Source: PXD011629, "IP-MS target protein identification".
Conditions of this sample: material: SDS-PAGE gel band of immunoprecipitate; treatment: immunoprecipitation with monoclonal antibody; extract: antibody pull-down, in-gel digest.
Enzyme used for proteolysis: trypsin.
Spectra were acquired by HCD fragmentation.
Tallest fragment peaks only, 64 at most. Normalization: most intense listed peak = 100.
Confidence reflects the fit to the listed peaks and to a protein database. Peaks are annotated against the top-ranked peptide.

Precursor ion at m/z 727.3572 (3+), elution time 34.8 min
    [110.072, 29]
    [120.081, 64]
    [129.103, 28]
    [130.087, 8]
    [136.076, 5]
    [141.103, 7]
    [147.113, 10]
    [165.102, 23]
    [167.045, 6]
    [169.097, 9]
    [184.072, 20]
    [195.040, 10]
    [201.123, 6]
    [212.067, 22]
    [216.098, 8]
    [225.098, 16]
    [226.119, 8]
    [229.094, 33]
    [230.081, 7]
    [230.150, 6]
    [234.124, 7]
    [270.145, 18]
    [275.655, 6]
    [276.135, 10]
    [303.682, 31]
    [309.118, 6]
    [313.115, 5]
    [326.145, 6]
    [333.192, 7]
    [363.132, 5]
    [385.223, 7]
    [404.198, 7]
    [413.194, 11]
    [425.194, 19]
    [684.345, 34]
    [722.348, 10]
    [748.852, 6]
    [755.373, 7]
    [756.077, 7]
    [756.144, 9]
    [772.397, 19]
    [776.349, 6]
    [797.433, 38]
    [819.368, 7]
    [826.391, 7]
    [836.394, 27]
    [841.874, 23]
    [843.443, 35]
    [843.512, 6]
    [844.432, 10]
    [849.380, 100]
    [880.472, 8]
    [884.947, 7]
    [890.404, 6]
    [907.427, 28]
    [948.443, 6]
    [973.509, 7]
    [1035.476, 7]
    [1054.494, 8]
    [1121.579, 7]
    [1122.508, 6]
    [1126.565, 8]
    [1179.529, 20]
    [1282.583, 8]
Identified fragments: y1 = 147.113, y4(2+) = 275.655, y6 = 722.348, y7 = 836.394, y8 = 907.427, y9 = 1054.494, y11 = 1282.583, y13(2+) = 748.852, b2 = 276.135, b3 = 413.194, b6 = 684.345, b7 = 797.433, b10 = 1126.565, y1-18 = 129.103, y1-17 = 130.087, y2-64 = 230.150, y3-18 = 404.198, y7-64 = 772.397, y7-17 = 819.368, y8-17 = 890.404, b8-18 = 880.472, immonium H = 110.072, immonium F = 120.081
Candidates, best first:
#1 FQHSLAITNNFANGDKQM(ox)K 99%
Calculated mass: 2179.0480 Da; Bond coverage: 11 of 18; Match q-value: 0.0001; Protein match: Dedicator of cytokinesis protein 10 (DOCK10, Q96BY6); Location: 1628-1646; Species: Homo sapiens; Neutral mass: 2179.050 Da; Residues the ladder does not order: F1-Q2, S4-A6, G14-D15, K16-M18